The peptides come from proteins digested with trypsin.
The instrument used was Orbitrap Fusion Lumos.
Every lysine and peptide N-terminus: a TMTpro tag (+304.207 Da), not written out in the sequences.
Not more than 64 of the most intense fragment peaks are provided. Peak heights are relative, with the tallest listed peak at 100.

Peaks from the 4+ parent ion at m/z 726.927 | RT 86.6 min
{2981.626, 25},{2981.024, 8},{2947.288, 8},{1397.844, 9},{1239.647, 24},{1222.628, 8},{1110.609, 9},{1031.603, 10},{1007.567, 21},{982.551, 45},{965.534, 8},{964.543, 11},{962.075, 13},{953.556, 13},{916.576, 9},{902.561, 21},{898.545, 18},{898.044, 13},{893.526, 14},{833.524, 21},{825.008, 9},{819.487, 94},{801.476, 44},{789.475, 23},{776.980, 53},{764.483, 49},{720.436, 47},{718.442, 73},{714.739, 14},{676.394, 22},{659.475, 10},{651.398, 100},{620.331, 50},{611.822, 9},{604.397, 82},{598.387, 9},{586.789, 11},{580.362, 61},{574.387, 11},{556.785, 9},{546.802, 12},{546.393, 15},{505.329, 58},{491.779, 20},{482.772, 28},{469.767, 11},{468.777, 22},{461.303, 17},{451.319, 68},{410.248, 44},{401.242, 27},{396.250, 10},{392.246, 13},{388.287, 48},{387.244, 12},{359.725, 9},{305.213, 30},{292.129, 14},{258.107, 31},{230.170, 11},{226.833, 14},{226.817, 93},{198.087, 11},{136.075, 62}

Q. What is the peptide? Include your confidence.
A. {"SLVNTYQEILKNELAEK": "firm"}

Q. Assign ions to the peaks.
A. 136.075 -> Imm-Y; 258.107 -> QE internal; 292.129 -> YQ internal; 305.213 -> intact tag; 392.246 -> b1; 451.319 -> y1; 505.329 -> b2; 546.393 -> LK internal; 580.362 -> y2; 604.397 -> b3; 651.398 -> y3; 659.475 -> ILK internal; 676.394 -> KNE internal; 718.442 -> b4; 720.436 -> y7^2; 764.483 -> y4; 776.980 -> y8^2; 789.475 -> LKNE internal; 801.476 -> b5-H2O; 819.487 -> b5; 825.008 -> y9-NH3^2; 833.524 -> y9^2; 893.526 -> y5; 898.044 -> y10^2; 898.545 -> y10^2 isotope; 953.556 -> y11-NH3^2; 962.075 -> y11^2; 964.543 -> b6-H2O; 982.551 -> b6; 1007.567 -> y6; 1110.609 -> b7; 1222.628 -> b8-NH3; 1239.647 -> b8

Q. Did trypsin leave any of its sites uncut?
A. 1, C-terminal to K11.